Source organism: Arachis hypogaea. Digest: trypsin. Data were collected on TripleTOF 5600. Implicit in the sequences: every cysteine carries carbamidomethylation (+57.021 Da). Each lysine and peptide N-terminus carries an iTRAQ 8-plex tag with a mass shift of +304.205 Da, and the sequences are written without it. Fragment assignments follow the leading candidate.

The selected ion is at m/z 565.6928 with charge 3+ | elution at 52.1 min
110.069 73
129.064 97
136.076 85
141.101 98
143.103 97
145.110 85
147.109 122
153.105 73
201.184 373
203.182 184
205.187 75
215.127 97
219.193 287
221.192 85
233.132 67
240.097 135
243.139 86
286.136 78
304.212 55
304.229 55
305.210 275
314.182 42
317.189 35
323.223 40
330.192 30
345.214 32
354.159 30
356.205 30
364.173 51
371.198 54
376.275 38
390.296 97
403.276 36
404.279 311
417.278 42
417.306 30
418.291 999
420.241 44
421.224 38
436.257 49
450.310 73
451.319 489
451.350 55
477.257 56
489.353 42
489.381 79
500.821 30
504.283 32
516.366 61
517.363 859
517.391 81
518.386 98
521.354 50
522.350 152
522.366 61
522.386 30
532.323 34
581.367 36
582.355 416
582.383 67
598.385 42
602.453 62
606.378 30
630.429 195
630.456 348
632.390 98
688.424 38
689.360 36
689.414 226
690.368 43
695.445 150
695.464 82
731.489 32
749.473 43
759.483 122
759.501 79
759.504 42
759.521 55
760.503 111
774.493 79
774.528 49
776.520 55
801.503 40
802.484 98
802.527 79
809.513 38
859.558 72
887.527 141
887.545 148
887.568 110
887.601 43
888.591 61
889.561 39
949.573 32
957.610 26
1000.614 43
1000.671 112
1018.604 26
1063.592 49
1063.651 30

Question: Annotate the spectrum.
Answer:
- b1, 418.291
- b2, 517.363
- y1, 451.319
- y2, 582.355
- b3, 630.456
- intact tag, 305.210
- y3, 695.445
- b5, 887.545
- b4, 759.483
- a1, 390.296
- a3, 602.453
- a4, 731.489

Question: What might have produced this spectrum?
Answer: LVIEQLLMK, high

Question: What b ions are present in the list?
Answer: b1, b2, b3, b4 and b5.